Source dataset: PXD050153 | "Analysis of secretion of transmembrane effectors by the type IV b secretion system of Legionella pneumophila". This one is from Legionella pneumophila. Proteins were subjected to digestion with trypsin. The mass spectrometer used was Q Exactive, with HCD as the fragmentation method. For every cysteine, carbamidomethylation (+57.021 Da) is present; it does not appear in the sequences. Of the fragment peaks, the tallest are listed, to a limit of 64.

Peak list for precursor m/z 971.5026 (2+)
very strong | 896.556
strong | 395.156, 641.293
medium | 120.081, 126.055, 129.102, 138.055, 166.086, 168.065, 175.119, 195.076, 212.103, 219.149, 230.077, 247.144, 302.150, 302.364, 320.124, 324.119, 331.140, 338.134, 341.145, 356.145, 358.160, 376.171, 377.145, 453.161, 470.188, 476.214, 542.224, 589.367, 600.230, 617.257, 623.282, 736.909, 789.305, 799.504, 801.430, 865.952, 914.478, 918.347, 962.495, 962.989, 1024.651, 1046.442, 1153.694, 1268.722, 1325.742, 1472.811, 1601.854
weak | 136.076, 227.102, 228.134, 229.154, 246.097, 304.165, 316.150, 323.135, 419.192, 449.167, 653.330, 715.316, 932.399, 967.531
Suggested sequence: NPEEFGDEKPPITSLIR (prob. 99%)
Mods: none; Molecular formula: C86H136N22O29; Calculated mass: 1940.9844 Da; Bonds covered: 12 of 16; Neutral mass: 1940.991 Da; Stretches of unproven order: P11-I12, T13-I16
Marked peaks: F immonium = 120.081 | y1 = 175.119 | b2-NH3 = 195.076 | b2 = 212.103 | internal PE = 227.102 | internal FGD = 320.124 | b3-H2O = 323.135 | b3-NH3 = 324.119 | internal PEE-H2O = 338.134 | b3 = 341.145 | internal PEE = 356.145 | internal EFGD = 449.167 | b4-NH3 = 453.161 | b4 = 470.188 | y5 = 589.367 | b5-NH3 = 600.230 | b5 = 617.257 | y13++ = 736.909 | b7 = 789.305 | y7 = 799.504 | y14++ = 801.430 | y15++ = 865.952 | y8 = 896.556 | y16++ = 914.478 | b8 = 918.347 | parent-H2O++ = 962.495 | parent-NH3++ = 962.989 | y9 = 1024.651 | b9 = 1046.442 | y10 = 1153.694 | y11 = 1268.722 | y12 = 1325.742 | y13 = 1472.811 | y14 = 1601.854